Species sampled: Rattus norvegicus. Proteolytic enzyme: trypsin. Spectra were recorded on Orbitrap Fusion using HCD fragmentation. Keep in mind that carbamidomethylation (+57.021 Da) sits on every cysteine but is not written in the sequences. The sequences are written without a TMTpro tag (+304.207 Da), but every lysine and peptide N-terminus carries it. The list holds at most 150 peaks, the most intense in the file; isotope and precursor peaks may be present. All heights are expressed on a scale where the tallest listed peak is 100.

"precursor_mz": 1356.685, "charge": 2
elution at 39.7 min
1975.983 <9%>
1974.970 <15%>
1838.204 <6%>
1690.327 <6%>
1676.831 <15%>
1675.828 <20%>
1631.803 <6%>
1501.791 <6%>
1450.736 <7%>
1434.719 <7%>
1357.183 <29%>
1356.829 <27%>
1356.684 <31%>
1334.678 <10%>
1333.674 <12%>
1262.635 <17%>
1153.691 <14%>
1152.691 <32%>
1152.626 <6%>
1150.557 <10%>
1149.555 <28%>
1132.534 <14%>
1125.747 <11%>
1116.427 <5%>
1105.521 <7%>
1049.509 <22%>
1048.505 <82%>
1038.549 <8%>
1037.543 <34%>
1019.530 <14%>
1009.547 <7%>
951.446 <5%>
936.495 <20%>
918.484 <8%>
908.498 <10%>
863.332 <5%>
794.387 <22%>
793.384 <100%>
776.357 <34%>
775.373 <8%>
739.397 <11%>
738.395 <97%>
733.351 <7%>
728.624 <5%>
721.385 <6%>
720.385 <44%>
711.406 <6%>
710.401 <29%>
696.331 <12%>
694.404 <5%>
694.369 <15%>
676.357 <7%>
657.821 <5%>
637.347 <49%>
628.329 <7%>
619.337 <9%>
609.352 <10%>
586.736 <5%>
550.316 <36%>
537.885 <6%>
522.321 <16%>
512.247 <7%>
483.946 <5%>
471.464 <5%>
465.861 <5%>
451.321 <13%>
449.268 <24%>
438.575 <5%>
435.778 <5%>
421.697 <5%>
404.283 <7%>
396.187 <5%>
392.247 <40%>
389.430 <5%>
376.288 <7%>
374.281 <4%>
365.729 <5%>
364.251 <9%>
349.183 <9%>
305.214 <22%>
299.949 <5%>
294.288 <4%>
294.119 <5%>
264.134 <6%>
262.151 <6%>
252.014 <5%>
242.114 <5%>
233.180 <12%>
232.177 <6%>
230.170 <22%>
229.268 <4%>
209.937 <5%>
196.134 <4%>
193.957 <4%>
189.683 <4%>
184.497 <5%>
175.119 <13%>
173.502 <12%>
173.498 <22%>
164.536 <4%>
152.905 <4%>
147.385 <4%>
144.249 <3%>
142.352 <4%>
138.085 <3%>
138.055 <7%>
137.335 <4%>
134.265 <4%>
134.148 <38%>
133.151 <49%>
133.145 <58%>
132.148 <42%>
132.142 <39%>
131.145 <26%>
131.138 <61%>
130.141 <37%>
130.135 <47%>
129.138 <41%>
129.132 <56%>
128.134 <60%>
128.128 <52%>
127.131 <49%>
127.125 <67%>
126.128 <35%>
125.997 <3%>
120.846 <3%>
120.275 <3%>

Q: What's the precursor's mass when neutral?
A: Computed: 2711.355 Da. Method: (m/z − 1.00728) × 2.

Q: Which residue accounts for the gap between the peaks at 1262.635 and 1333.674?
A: Taking the difference yields 71.039, in agreement with alanine (A), residue mass 71.037.

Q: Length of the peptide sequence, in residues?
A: A total of 25 residues.

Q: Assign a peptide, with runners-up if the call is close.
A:
1) SGTSTPTTPGSTAITPGTPPSYSSR [almost certain, 99%]

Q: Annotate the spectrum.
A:
* 175.119 = y1
* 262.151 = y2
* 349.183 = y3
* 512.247 = y4
* 696.331 = y6
* 793.384 = y7
* 951.446 = y9
* 1048.505 = y10
* 1149.555 = y11
* 1262.635 = y12
* 1333.674 = y13
* 1434.719 = y14
* 1675.828 = y17
* 1974.970 = y20
* 392.247 = b1
* 449.268 = b2
* 550.316 = b3
* 637.347 = b4
* 738.395 = b5
* 936.495 = b7
* 1037.543 = b8
* 1450.736 = b13
* 775.373 = y7-H2O
* 776.357 = y7-NH3
* 619.337 = b4-H2O
* 720.385 = b5-H2O
* 918.484 = b7-H2O
* 1019.530 = b8-H2O
* 364.251 = a1
* 522.321 = a3
* 609.352 = a4
* 710.401 = a5
* 908.498 = a7
* 1009.547 = a8
* 1356.684 = p++
* 242.114 = internal PGS
* 305.214 = tag ion
* 126.128 = reporter ion
* 127.125 = reporter ion
* 127.131 = reporter ion
* 128.128 = reporter ion
* 128.134 = reporter ion
* 129.132 = reporter ion
* 129.138 = reporter ion
* 130.135 = reporter ion
* 130.141 = reporter ion
* 131.138 = reporter ion
* 131.145 = reporter ion
* 132.142 = reporter ion
* 132.148 = reporter ion
* 133.145 = reporter ion
* 133.151 = reporter ion
* 134.148 = reporter ion
* 711.406 = a5 13C
* 721.385 = b5-H2O 13C
* 739.397 = b5 13C
* 794.387 = y7 13C
* 1038.549 = b8 13C
* 1049.509 = y10 13C
* 1150.557 = y11 13C
* 1334.678 = y13 13C
* 1357.183 = p++ 13C
* 1676.831 = y17 13C
* 1975.983 = y20 13C